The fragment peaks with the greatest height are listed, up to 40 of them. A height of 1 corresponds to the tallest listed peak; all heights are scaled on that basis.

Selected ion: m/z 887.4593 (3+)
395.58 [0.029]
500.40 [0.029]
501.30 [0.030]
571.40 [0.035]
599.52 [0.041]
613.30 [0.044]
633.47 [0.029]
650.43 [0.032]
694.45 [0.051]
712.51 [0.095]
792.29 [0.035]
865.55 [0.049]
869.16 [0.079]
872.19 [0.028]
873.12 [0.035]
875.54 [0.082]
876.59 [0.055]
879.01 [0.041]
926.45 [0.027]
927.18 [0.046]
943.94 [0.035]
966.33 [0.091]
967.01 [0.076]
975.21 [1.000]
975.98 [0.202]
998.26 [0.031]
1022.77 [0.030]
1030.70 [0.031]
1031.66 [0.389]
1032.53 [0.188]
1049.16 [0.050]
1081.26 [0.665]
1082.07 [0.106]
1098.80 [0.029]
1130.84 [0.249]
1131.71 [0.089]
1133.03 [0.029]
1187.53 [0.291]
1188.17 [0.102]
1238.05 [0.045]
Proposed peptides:
* WTLVVIPDADKGLGTNM[Oxidation]TVSVDANK: 90%
Chemical formula: C116H190N30O39S
Monoisotopic mass: 2659.3527 Da
Precursor error: +1.3 ppm
Bonds covered: 8 of 24
What each peak is:
* 500.40 = b4
* 571.40 = a5
* 599.52 = b5
* 633.47 = y6
* 694.45 = b6-H2O
* 712.51 = b6
* 869.16 = y17^2+
* 926.45 = y18^2+
* 966.33 = y19-H2O^2+ or y19-NH3^2+
* 975.21 = y19^2+
* 1031.66 = y20^2+
* 1049.16 = b20-H2O^2+
* 1081.26 = y21^2+
* 1130.84 = y22^2+
* 1187.53 = y23^2+

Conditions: The study's record names Bathymodiolus thermophilus and Bathymodiolus azoricus. Experimental condition: material: gill tissue. The digesting enzyme was trypsin. MS2 resolution: low (0.5 m/z tolerance).